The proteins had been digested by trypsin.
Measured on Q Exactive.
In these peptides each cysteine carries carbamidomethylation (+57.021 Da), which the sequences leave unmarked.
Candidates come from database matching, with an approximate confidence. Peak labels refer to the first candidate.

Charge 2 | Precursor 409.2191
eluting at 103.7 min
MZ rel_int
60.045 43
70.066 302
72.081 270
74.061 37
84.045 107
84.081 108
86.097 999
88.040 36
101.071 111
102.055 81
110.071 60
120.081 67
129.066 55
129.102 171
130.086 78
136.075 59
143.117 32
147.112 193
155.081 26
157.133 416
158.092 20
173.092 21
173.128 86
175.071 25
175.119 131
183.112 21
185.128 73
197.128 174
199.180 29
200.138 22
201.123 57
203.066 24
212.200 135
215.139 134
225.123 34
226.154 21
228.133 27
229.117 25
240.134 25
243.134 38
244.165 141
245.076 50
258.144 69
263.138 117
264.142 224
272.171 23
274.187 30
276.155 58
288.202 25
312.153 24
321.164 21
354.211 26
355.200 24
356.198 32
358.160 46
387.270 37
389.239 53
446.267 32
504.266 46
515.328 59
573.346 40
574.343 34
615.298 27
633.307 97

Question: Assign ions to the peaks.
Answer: y1 +K = 147.112, y2 +E = 276.155, y3 +L = 389.239, y4 +D = 504.266, y5 +E = 633.307, b2 +AL = 185.128, y1-H2O = 129.102, y1-NH3 = 130.086, y2-H2O = 258.144, y5-H2O = 615.298, a2 = 157.133, internal LED = 358.160, E-H2O immonium = 84.045, K-NH3 immonium = 84.081, L/I immonium = 86.097, D immonium = 88.040, E immonium = 102.055

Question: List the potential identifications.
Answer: ALEDLEK
ID confidence: confident
Competing matches: none close